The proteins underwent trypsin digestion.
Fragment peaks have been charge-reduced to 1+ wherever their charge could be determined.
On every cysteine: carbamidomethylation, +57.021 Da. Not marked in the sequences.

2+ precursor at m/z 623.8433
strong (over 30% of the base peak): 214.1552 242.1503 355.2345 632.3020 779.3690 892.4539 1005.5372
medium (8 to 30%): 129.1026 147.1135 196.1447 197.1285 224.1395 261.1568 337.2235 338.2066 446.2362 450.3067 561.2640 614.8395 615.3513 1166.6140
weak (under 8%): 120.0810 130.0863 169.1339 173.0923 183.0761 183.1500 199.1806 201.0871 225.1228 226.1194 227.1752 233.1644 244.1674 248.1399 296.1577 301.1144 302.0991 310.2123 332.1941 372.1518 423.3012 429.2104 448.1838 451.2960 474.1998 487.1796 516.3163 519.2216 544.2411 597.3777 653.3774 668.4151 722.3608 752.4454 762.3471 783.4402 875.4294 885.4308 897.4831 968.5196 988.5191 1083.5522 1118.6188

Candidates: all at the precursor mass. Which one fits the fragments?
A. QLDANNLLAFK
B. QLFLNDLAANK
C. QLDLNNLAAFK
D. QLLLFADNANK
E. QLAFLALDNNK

QLLLFADNANK, labeled D. The counts of b and y ions that match are 4 for A, 7 for B, 5 for C, 12 for D and 5 for E.

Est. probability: 99%
Annotated peaks: F immonium 120.0810, y1-H2O 129.1026, y1-NH3 130.0863, y1 147.1135, internal-LL-CO 199.1806, a2 214.1552, b2-H2O 224.1395, b2-NH3 225.1228, internal-LL 227.1752, b2 242.1503, y2 261.1568, internal-ADN 301.1144, y3 332.1941, b3-H2O 337.2235, b3-NH3 338.2066, b3 355.2345, internal-ADNA 372.1518, y4-NH3 429.2104, y4 446.2362, internal-FADN 448.1838, b4-H2O 450.3067, b4-NH3 451.2960, y5-NH3 544.2411, y5 561.2640, b5-H2O 597.3777, p-H2O^2 614.8395, y6 632.3020, b6-H2O 668.4151, y7-NH3 762.3471, y7 779.3690, b7-H2O 783.4402, y8-NH3 875.4294, y8 892.4539, b8-H2O 897.4831, b9-H2O 968.5196, y9-NH3 988.5191, y9 1005.5372, b10-NH3 1083.5522, y10 1118.6188